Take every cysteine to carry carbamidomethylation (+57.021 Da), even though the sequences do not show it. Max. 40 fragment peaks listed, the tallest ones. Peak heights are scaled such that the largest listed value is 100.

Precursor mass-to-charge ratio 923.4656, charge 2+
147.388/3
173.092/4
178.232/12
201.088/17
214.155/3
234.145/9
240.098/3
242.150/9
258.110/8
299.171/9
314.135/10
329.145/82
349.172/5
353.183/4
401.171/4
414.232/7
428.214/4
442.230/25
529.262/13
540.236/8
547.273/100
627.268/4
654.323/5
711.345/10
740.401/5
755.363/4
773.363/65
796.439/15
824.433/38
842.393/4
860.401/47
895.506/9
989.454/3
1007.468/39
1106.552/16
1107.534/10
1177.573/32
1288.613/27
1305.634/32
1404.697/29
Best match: AEQIVQAVFSPEPTDSK
Posterior probability: 99%
Elemental formula: C81H128N20O29 | Precursor error: +0.6 ppm | Bonds covered: 12 of 16 | Source protein: Atypical kinase COQ8B, mitochondrial-like (LOC113500061, A0A7E5W7P9) | Taxon: Trichoplusia ni | Residues the ladder does not order: A1-E2, P11-E12, P13-T14, S16-K17
What each peak is:
147.388/3 n/a
173.092/4 a2
178.232/12 n/a
201.088/17 b2
214.155/3 internal-QI-CO
234.145/9 y2
240.098/3 internal-EQ-H2O
242.150/9 internal-QI
258.110/8 internal-EQ
299.171/9 internal-VQA
314.135/10 internal-SPE
329.145/82 b3
349.172/5 y3
353.183/4 n/a
401.171/4 n/a
414.232/7 a4
428.214/4 n/a
442.230/25 b4
529.262/13 y5-H2O
540.236/8 n/a
547.273/100 y5
627.268/4 n/a
654.323/5 n/a
711.345/10 n/a
740.401/5 b7
755.363/4 y7-H2O
773.363/65 y7
796.439/15 n/a
824.433/38 n/a
842.393/4 y8-H2O
860.401/47 y8
895.506/9 n/a
989.454/3 y9-H2O
1007.468/39 y9
1106.552/16 n/a
1107.534/10 n/a
1177.573/32 y11
1288.613/27 y12-NH3
1305.634/32 y12
1404.697/29 y13

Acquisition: Species in the dataset: Spodoptera frugiperda and Trichoplusia ni. The sample: strain: High Five; material: cells; extract: tryptic peptides, high pH reversed-phase prefractionated; method: MaxQuant Andromeda peak list, HCD FTMS. Digestion enzyme: trypsin. These are deconvoluted peaks, so an ion of higher charge, the precursor included, can appear at its 1+ m/z.